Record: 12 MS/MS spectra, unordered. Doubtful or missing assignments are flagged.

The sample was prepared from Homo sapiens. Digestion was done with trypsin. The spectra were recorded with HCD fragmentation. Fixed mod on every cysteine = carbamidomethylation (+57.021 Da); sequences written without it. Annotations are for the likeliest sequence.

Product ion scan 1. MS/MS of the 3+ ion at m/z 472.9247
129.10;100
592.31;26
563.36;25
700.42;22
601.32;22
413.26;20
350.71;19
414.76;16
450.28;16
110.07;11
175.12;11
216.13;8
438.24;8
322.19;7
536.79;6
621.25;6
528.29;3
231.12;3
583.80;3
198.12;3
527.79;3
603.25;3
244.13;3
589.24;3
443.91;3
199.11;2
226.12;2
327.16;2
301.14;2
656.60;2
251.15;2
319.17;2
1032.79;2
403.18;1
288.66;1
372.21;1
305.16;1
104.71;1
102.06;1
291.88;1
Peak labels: y1 +R = 175.12, y2 +F = 322.19, y3 +K = 450.28, y4 +L = 563.36, y5 +H = 700.42, y5^2 = 350.71, y6^2 +K = 414.76, y8^2 +ED = 536.79, y9^2 +E = 601.32, y10^3 +K = 443.91, b2 +SK = 216.13, b5 +EED = 589.24, y2-NH3 = 305.16, y8-H2O^2 = 527.79, y9-H2O^2 = 592.31, b2-H2O = 198.12, b2-NH3 = 199.11, b3-H2O = 327.16, internal DK = 244.13, internal HL = 251.15, imm E = 102.06, imm H = 110.07, y8-H2O^2+i = 528.29
Candidate: SKEEDKHLKFR (secure, 99%)
Modifications: none | Elemental formula: C62H101N19O19 | Matched intensity: 57% | From protein: Osteopontin (SPP1, P10451) | Location: 291-301

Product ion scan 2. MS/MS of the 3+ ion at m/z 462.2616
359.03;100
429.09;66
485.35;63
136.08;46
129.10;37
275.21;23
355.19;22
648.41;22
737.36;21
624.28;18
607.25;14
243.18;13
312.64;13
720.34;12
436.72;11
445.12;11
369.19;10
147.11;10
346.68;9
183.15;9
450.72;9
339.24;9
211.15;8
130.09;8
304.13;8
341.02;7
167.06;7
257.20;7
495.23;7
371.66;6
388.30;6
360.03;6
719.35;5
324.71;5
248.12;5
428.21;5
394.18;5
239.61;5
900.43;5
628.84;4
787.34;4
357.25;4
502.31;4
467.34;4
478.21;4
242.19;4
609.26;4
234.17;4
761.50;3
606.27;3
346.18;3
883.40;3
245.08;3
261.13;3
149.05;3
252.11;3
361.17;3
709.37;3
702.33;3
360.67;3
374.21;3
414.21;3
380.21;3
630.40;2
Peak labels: y1 +K = 147.11, y2 +K = 275.21, y3 +I = 388.30, y4 +P = 485.35, y4^2 = 243.18, y5 +Y = 648.41, y5^2 = 324.71, y6 +I = 761.50, y10^2 = 628.84, b3 +KNH = 380.21, b4 +D = 495.23, b4^2 = 248.12, b5 +E = 624.28, b5^2 = 312.64, b6 +I = 737.36, b6^2 = 369.19, b7 +Y = 900.43, b7^2 = 450.72, y1-H2O = 129.10, y1-NH3 = 130.09, y2-H2O = 257.20, y4-H2O = 467.34, b4-NH3 = 478.21, b4-NH3^2 = 239.61, b5-H2O = 606.27, b5-NH3 = 607.25, b5-NH3^2 = 304.13, b6-H2O = 719.35, b6-NH3 = 720.34, b6-NH3^2 = 360.67, b7-NH3 = 883.40, a6 = 709.37, internal PI-CO = 183.15, internal PI = 211.15, internal IK = 242.19, internal DE = 245.08, internal NH = 252.11, internal YP = 261.13, internal PIK = 339.24, internal IYP = 374.21, internal YPIK = 502.31, imm Y = 136.08
Candidate: KNHDEIYPIKK (secure, 99%)
Modifications: none | Elemental formula: C63H101N17O18 | Matched intensity: 61% | From protein: Caspase-5 (CASP5, P51878) | Location: 177-187

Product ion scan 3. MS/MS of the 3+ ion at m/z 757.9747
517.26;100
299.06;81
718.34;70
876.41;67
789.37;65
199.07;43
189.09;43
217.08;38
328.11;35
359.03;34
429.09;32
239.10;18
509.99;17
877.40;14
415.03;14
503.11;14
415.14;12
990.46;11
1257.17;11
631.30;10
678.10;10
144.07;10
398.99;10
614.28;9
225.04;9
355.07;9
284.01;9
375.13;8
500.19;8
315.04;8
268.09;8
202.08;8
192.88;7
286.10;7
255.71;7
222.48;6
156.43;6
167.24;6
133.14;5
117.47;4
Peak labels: y5 = 517.26, y6 +N = 631.30, y7 +S = 718.34, y8 +A = 789.37, y9 +S = 876.41, y10 +N = 990.46, b2 +DT = 217.08, y6-NH3 = 614.28, b2-H2O = 199.07, b3-H2O = 328.11, b4-H2O = 415.14, a2 = 189.09, internal NS = 202.08
Candidate: DTESSSENTTDNNSASNPGSEK at M+1 (probable, 85%)
Modifications: none | Elemental formula: C85H135N27O46 | Matched intensity: 58% | From protein: Trinucleotide repeat-containing gene 6B protein (TNRC6B, Q9UPQ9) | Location: 207-228

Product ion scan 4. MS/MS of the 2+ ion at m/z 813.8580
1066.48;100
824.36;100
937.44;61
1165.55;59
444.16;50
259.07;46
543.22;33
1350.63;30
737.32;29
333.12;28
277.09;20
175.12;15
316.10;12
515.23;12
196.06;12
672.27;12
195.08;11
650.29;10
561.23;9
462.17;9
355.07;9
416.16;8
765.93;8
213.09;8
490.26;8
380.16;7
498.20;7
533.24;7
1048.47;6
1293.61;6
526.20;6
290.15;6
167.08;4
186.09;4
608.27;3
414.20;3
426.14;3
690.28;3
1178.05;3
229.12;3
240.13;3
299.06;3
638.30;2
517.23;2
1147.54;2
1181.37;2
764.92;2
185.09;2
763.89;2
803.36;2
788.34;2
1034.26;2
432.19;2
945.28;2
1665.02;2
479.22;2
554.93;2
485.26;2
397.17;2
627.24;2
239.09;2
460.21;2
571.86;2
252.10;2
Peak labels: y1 +R = 175.12, y2 +D = 290.15, y4 +TV = 490.26, y5 +C = 650.29, y6 +S = 737.32, y7 +S = 824.36, y8 +I = 937.44, y9 +E = 1066.48, y10 +V = 1165.55, y11 +Q = 1293.61, y12 +G = 1350.63, b2 +EM[+15.9949] = 277.09, b4 +GQ = 462.17, b5 +V = 561.23, b6 +E = 690.28, b7 +I = 803.36, y9-H2O = 1048.47, y10-H2O = 1147.54, y11-H2O^2 = 638.30, b2-CH4SO = 213.09, b2-H2O = 259.07, b3-H2O = 316.10, b4-H2O = 444.16, b5-H2O = 543.22, b6-H2O = 672.27, a5 = 533.24, internal GQ = 186.09, internal VE = 229.12, internal M[+15.9949]GQ = 333.12, internal GQVE = 414.20, internal M[+15.9949]GQV = 432.19
Candidate: EM[+15.9949]GQVEISSCTVDR (secure, 99%)
Modifications: oxidation on M2 | Elemental formula: C63H107N19O27S2 | Matched intensity: 84% | From protein: Tumor necrosis factor receptor superfamily member 1A (TNFRSF1A, P19438) | Location: 108-121

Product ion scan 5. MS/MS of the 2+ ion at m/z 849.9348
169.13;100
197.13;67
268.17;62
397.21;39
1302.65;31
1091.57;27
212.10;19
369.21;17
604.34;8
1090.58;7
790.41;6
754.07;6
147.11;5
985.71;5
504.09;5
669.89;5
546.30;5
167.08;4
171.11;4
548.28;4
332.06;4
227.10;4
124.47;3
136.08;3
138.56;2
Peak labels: y1 +K = 147.11, y5 = 604.34, y6 +W = 790.41, y9 +PGF = 1091.57, y11 +PN = 1302.65, b2 +PV = 197.13, b3 +A = 268.17, b4 +E = 397.21, a2 = 169.13, internal VA = 171.11, internal PN = 212.10, internal EP = 227.10
Candidate: PVAEPNPGFWSQLQ[+0.9840]K (uncertain, 55%); or PVAEPNPGFWSQ[+0.9840]LQK (uncertain, 40%)
Positional isomers that this scan does not fully resolve.
From protein: Dual specificity phosphatase 28 (DUSP28, Q4G0W2) | Location: 138-152

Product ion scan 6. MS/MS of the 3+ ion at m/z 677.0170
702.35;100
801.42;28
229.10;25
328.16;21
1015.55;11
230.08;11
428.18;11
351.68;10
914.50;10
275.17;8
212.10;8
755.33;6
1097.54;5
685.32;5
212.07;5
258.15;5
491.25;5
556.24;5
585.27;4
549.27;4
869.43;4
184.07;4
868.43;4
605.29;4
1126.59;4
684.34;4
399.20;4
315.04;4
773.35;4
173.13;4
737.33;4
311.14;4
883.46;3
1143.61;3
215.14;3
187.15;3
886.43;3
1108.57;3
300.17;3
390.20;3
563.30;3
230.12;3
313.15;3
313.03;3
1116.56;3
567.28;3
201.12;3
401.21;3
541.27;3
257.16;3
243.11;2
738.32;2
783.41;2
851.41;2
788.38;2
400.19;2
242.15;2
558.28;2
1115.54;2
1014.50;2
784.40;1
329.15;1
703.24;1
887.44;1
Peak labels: y2 +QK = 275.17, y3 +D = 390.20, y4 +T = 491.25, y5 +N = 605.29, y6 +P = 702.35, y6^2 = 351.68, y7 +V = 801.42, y7^2 = 401.21, y8 +L = 914.50, y9 +T = 1015.55, y10 +Q = 1143.61, b2 +NN = 229.10, b3 +V = 328.16, b4 +A = 399.20, b6 +GQ[+0.9840] = 585.27, b8 +TS = 773.35, b9 +I = 886.43, b10 +Q = 1014.50, b11 +T = 1115.54, y2-H2O = 257.16, y2-NH3 = 258.15, y6-H2O = 684.34, y6-NH3 = 685.32, y7-H2O = 783.41, y7-NH3 = 784.40, y10-NH3 = 1126.59, y10-H2O^2 = 563.30, b2-NH3 = 212.07, b3-NH3 = 311.14, b8-H2O = 755.33, b9-H2O = 868.43, b11-H2O = 1097.54, a3 = 300.17, internal SI-CO = 173.13, internal TL-CO = 187.15, internal SI = 201.12, internal PN = 212.10, internal TL = 215.14, internal QT = 230.12, internal IQ = 242.15, internal PNT = 313.15, internal PNTD = 428.18, internal PNTDQ = 556.24, b9-H2O+i = 869.43
Candidate: NNVAGQ[+0.9840]TSIQTLVPNTDQK (probable, 95%)
Modifications: deamidation on Q6 | Elemental formula: C84H141N25O33 | Matched intensity: 86% | From protein: Caspase-5 (CASP5, P51878) | Location: 37-55

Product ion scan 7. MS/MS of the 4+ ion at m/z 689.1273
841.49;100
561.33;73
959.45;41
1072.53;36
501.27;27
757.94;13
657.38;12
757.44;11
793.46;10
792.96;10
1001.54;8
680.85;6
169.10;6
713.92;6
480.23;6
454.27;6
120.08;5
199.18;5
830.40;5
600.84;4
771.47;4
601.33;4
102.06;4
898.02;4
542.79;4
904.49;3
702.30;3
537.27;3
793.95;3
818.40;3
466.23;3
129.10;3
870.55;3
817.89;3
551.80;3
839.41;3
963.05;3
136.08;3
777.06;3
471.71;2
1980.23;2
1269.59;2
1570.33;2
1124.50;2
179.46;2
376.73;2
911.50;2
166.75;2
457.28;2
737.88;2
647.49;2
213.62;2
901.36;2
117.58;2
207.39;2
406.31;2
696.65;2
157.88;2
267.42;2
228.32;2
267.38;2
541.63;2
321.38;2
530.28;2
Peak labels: y4 = 457.28, y7 +SVK = 771.47, y8 +V = 870.55, y11^2 +CGI = 600.84, y12^2 +L = 657.38, y13^2 +I = 713.92, y14^2 +S = 757.44, y15^2 +A = 792.96, y16^2 +P = 841.49, y16^3 = 561.33, y17^2 +L = 898.02, b4 = 454.27, b5 +F = 601.33, b7 +ND = 830.40, b8 +E = 959.45, b8^2 = 480.23, b9 +L = 1072.53, y1-H2O = 129.10, b3-H2O^2 = 169.10, b8-NH3^2 = 471.71, imm E = 102.06, imm F = 120.08, y14^2+i = 757.94, y15^2+i = 793.46
Candidate: KEPVFNDELPASILCGIVSVKPNVK (secure, 99%)
Modifications: only the fixed ones | Elemental formula: C124H205N31O37S | Matched intensity: 74% | From protein: Flavin-containing monooxygenase 3 (FMO3, P31513) | Location: 280-304

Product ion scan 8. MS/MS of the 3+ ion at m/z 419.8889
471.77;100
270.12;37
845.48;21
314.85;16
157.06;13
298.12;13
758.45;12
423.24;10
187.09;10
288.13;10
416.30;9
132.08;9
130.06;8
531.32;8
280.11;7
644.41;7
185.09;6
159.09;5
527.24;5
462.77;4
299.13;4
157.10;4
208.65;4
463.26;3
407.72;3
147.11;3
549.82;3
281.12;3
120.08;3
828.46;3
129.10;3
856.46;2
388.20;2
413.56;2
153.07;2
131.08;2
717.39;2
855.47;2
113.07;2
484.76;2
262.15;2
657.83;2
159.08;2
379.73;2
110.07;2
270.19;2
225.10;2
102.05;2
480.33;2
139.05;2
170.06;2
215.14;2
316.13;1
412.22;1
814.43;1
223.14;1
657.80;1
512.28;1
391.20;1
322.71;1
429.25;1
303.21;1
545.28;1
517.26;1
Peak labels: y1 +K = 147.11, y2 +R = 303.21, y3 +L = 416.30, y3^2 = 208.65, y4 +D = 531.32, y5 +L = 644.41, y5^2 = 322.71, y6 +N = 758.45, y6^2 = 379.73, y7 +S = 845.48, y7^2 = 423.24, y8^2 +P = 471.77, y8^3 = 314.85, b2 +EW = 316.13, y1-H2O = 129.10, y7-NH3 = 828.46, y8-H2O^2 = 462.77, y8-NH3^2 = 463.26, b2-H2O = 298.12, a1 = 102.05, a2 = 288.13, internal PS-CO = 157.10, internal PS = 185.09, internal LR = 270.19, internal PSN-H2O = 281.12, internal PSN = 299.13, internal PSNL = 412.22, internal PSNLD = 527.24, imm W = 159.09
Candidate: EWPSNLDLRK (secure, 99%)
Modifications: none | Elemental formula: C56H88N16O17 | Matched intensity: 66% | From protein: Carbamoyl-phosphate synthase [ammonia], mitochondrial (CPS1, P31327) | Location: 832-841

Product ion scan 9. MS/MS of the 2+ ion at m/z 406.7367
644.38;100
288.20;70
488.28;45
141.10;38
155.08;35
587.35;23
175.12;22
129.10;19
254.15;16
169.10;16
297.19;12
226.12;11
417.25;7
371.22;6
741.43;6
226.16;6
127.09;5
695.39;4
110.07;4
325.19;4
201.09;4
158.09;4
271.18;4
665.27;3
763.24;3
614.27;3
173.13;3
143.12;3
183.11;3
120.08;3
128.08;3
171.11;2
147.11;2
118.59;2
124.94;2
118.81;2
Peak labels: y1 +R = 175.12, y2 +L = 288.20, y3 +E = 417.25, y4 +A = 488.28, y5 +V = 587.35, y6 +G = 644.38, y7 +P = 741.43, y7^2 = 371.22, b2 +AP = 169.10, b3 +G = 226.12, b4 +V = 325.19, y1-NH3 = 158.09, y2-NH3 = 271.18, a2 = 141.10, a4 = 297.19, internal PG-CO = 127.09, internal VA-CO = 143.12, internal PG = 155.08, internal VA = 171.11, internal AE = 201.09, internal PGV = 254.15
Candidate: APGVAELR (secure, 99%)
Modifications: none | Elemental formula: C35H61N11O11 | Matched intensity: 88% | From protein: Dual specificity phosphatase 28 (DUSP28, Q4G0W2) | Location: 60-67

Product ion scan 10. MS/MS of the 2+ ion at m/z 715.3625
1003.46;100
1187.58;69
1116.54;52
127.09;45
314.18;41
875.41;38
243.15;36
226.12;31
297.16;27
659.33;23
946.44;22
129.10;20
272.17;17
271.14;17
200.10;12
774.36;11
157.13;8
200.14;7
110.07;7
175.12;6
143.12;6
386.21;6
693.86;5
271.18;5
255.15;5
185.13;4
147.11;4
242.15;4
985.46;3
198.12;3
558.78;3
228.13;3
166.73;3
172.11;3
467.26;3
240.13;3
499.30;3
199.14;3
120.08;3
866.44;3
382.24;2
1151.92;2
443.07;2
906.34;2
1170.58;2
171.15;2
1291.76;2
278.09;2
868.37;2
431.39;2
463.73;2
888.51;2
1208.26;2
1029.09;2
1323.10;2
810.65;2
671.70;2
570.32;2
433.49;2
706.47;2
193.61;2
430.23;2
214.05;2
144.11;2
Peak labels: y1 +R = 175.12, y2 +P = 272.17, y3 +N = 386.21, y4 +L = 499.30, y5 +C = 659.33, y6 +D = 774.36, y7 +T = 875.41, y8 +A = 946.44, y9 +G = 1003.46, y10 +L = 1116.54, y10^2 = 558.78, y11 +A = 1187.58, b2 +[+43.0058]-AK = 243.15, b3 +A = 314.18, y2-NH3 = 255.15, y9-H2O = 985.46, b2-NH3 = 226.12, b3-NH3 = 297.16, b5-NH3 = 467.26, internal AL-CO = 157.13, internal AL = 185.13, internal KA = 200.14, internal LN = 228.13, internal ALG = 242.15
Candidate: [+43.0058]-AKALGATDCLNPR (secure, 98%)
Modifications: carbamylation on the N-terminus | Elemental formula: C58H100N20O20S | Matched intensity: 73% | From protein: All-trans-retinol dehydrogenase [NAD(+)] ADH4 (ADH4, P08319) | Location: 238-250

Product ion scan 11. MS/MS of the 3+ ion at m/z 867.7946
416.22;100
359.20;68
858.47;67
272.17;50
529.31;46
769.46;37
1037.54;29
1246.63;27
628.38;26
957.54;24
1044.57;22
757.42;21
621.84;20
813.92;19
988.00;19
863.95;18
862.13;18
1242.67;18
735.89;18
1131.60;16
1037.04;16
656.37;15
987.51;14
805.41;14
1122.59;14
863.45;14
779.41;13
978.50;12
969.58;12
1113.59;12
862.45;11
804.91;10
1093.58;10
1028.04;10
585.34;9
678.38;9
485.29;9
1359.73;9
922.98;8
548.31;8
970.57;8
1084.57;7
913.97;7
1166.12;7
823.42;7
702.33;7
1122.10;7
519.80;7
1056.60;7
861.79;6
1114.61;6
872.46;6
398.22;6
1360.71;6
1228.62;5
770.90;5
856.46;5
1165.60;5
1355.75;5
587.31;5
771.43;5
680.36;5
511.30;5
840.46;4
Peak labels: y2 +PR = 272.17, y3 +S = 359.20, y4 +G = 416.22, y5 +L = 529.31, y6 +V = 628.38, y7 +E = 757.42, y8 +T = 858.47, y9 +V = 957.54, y10 +S = 1044.57, y11 +S = 1131.60, y12 +D = 1246.63, y13 +L = 1359.73, y13^2 = 680.36, b7 = 585.34, b8 +A = 656.37, b9 +I = 769.46, b11 +VT = 969.58, b11^2 = 485.29, b12 +S = 1056.60, b14 +GE = 1242.67, b14^2 = 621.84, b15 +L = 1355.75, b15^2 = 678.38, b16^2 +D = 735.89, b17^2 +S = 779.41, b19^2 +SV = 872.46, b20^2 +T = 922.98, b21^2 +E = 987.51, b22^2 +V = 1037.04, b23^2 +L = 1093.58, b24^2 +G = 1122.10, b25^2 +S = 1165.60, y4-H2O = 398.22, y5-H2O = 511.30, y8-H2O = 840.46, y11-H2O = 1113.59, y12-H2O = 1228.62, b12-H2O^2 = 519.80, b13-H2O^2 = 548.31, b17-NH3^2 = 770.90, b18-H2O^2 = 813.92, b19-H2O^2 = 863.45, b19-NH3^2 = 863.95, b20-H2O^2 = 913.97, b21-H2O^2 = 978.50, b22-H2O^2 = 1028.04, b23-H2O^2 = 1084.57, parent-H2O^3 = 861.79, parent-NH3^3 = 862.13, b22^2+i = 1037.54
Candidate: KGGGTALAIVTSGELDSSVTEVLGSPR (secure, 99%)
Modifications: none | Elemental formula: C110H189N31O41 | Matched intensity: 88% | From protein: Transcription factor Sp4 (SP4, Q02446) | Location: 733-759

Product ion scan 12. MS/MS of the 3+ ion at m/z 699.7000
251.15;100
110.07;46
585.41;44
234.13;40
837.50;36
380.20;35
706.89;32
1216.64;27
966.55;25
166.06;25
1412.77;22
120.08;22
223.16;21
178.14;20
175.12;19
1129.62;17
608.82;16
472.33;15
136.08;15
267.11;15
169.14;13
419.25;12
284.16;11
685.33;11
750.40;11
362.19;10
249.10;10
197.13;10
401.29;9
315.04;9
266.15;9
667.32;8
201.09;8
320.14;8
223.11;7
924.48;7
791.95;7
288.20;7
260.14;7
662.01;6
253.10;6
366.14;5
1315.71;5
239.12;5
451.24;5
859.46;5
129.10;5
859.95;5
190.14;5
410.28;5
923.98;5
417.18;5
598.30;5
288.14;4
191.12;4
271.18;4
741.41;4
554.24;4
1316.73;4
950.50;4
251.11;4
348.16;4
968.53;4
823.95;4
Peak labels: y1 +R = 175.12, y2 +L = 288.20, y3 +L = 401.29, y4 +A = 472.33, y5 +L = 585.41, y7 +HD = 837.50, y7^2 = 419.25, y8 +Q[+0.9840] = 966.55, y9 +Y = 1129.62, y10 +S = 1216.64, y10^2 = 608.82, y11 +V = 1315.71, y12 +P = 1412.77, y12^2 = 706.89, y13^2 +S = 750.40, y14^2 +F = 823.95, y15^2 +A = 859.46, y16^2 +E = 923.98, y17^3 +H = 662.01, b2 +LH = 251.15, b3 +E = 380.20, b4 +A = 451.24, b5 +F = 598.30, b6 +S = 685.33, y2-NH3 = 271.18, b3-H2O = 362.19, b6-H2O = 667.32, a2 = 223.16, internal PV-CO = 169.14, internal PV = 197.13, internal EA = 201.09, internal HE-CO = 239.12, internal HE-H2O = 249.10, internal HD = 253.10, internal SPV-H2O = 266.15, internal HE = 267.11, internal SPV = 284.16, imm H = 110.07, imm F = 120.08, imm Y = 136.08, y16^2+i = 924.48
Candidate: LHEAFSPVSYQ[+0.9840]HDLALLR (secure, 99%)
Modifications: deamidation on Q11 | Elemental formula: C96H145N25O28 | Matched intensity: 79% | From protein: Coagulation factor XII (F12, P00748) | Location: 449-466